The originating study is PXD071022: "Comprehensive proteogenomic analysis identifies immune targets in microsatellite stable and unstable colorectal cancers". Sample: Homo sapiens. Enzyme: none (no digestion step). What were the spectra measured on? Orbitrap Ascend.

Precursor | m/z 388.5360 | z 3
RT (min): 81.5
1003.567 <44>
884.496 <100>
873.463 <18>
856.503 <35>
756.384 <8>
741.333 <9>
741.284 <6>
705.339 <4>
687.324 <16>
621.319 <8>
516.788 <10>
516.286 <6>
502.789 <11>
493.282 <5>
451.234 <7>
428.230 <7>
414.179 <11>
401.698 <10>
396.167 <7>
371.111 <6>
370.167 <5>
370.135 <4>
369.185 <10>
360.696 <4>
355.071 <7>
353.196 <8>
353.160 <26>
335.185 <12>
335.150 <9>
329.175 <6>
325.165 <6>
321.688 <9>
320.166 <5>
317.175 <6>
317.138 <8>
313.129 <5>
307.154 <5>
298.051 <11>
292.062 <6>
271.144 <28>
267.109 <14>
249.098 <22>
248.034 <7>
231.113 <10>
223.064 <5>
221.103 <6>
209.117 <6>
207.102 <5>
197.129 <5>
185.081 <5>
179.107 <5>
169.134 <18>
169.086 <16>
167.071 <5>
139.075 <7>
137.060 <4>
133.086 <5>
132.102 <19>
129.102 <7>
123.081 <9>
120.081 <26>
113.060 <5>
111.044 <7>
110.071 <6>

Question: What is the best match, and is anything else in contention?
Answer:
#1 EHFKYPVMI	99%

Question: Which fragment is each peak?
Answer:
110.071  Imm-H
120.081  Imm-F
132.102  y1
249.098  b2-H2O
267.109  b2
396.167  b3-H2O
401.698  b6++
414.179  b3
451.234  b7++
687.324  b5-H2O
705.339  b5

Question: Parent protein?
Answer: Mitochondrial enolase superfamily member 1 (ENOSF1, Q7L5Y1), residues 393 to 401.